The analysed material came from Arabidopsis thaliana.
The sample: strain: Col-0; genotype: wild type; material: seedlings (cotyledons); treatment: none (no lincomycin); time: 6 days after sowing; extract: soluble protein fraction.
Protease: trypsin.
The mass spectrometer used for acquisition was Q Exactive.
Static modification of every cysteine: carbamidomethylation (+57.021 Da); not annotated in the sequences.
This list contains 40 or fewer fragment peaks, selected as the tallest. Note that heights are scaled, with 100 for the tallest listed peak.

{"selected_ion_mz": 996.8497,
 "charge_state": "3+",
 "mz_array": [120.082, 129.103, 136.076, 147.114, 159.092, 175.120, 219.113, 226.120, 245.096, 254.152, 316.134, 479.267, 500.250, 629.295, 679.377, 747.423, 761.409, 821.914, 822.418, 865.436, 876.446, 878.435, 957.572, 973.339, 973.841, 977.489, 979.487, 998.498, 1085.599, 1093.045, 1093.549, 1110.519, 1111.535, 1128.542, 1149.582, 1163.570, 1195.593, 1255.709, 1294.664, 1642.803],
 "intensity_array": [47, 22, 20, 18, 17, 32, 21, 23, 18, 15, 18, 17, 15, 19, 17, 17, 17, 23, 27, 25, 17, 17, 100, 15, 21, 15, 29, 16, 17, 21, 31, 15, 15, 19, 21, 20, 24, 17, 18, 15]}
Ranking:
1) AFAEALDSVPM[Oxidation]ALAENSGLQPIETLSAVK (prob. 60%)
Observed mass: 2987.527 Da
Annotated peaks: imm. F (120.082), y1-18 (129.103), y1 (147.114), b2 (219.113), PM[Oxidation]A internal (316.134), PM[Oxidation]ALA internal (500.250), PM[Oxidation]ALAE internal (629.295), y7 (747.423), y9 (957.572), y10 (1085.599), y12 (1255.709)